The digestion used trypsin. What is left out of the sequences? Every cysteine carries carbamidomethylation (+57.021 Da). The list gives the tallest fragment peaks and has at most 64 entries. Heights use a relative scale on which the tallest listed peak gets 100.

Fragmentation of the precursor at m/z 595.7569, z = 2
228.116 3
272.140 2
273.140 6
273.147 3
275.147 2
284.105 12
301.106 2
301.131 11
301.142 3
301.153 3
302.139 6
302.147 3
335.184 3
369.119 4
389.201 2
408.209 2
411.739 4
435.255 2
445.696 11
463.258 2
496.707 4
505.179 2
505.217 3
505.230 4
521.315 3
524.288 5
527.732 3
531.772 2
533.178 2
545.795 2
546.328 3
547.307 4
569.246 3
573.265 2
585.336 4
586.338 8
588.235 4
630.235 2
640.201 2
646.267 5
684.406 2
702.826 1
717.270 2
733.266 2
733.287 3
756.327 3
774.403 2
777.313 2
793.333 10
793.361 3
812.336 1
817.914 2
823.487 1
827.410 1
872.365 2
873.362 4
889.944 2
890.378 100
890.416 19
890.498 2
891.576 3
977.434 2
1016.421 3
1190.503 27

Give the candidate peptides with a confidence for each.
YHPFLY[+79.9663]DR 98%

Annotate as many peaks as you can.
272.140: y2-H2O; 301.131: b2; 445.696: y6(2+); 505.217: y7-H2O(2+); 533.178: y3; 646.267: y4; 793.333: y5; 873.362: y6-NH3; 890.378: y6; 1190.503: p